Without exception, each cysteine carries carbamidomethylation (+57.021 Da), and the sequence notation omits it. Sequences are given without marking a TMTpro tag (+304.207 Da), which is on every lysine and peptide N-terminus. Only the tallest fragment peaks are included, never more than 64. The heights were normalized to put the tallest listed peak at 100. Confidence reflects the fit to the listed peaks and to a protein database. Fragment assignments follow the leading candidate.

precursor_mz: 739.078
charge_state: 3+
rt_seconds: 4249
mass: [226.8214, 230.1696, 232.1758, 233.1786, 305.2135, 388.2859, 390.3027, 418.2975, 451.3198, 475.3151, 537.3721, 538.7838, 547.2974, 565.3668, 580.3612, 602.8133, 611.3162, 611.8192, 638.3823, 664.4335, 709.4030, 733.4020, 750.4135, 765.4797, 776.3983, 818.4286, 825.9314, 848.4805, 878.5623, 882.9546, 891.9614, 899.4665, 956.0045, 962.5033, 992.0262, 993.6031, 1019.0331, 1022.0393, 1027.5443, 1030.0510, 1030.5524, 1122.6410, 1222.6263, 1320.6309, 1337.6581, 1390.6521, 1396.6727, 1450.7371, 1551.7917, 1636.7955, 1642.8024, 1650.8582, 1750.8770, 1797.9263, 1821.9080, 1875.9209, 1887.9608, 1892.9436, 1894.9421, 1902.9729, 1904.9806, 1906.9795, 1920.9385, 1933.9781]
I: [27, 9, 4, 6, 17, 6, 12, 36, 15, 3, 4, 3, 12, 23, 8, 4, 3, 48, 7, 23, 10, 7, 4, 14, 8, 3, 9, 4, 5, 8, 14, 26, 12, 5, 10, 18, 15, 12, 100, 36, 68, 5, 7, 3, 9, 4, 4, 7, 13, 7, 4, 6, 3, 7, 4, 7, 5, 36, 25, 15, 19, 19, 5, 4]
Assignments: 305.2135: tag ion, 390.3027: a1, 418.2975: b1, 451.3198: y1, 537.3721: a2, 538.7838: y6-NH3++, 547.2974: y6++, 565.3668: b2, 580.3612: y2, 602.8133: y7-H2O++, 611.8192: y7++, 664.4335: b3, 709.4030: y3, 733.4020: precursor-NH3+++, 765.4797: b4, 776.3983: y10++, 818.4286: b11++, 825.9314: y11++, 848.4805: y4-NH3, 878.5623: b5, 882.9546: b12++, 899.4665: y12++, 1122.6410: b7, 1222.6263: y7, 1320.6309: y8-NH3, 1337.6581: y8, 1450.7371: y9, 1551.7917: y10, 1650.8582: y11, 1797.9263: y12
Putative peptide: LFVTLDENNREEK (confident, 99%)
Modifications: only the fixed ones
Theoretical neutral mass: 2214.2141 Da
Share of listed intensity explained: 41%
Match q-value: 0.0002
Protein match: Uncharacterized protein (Bd1797, Q6MM47)
Measured neutral mass: 2214.212 Da
Order taken from the database: N8-R10

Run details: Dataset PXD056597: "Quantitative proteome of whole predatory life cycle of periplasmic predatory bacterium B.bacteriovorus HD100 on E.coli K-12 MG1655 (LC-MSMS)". The sample was taken from Bdellovibrio bacteriovorus HD100. Experimental condition: strain: HD100 and K-12 MG1655; material: cell pellet; genotype: wild type; medium: Ca/HEPES buffer. The sample was digested using trypsin. Acquisition instrument: Orbitrap Fusion Lumos.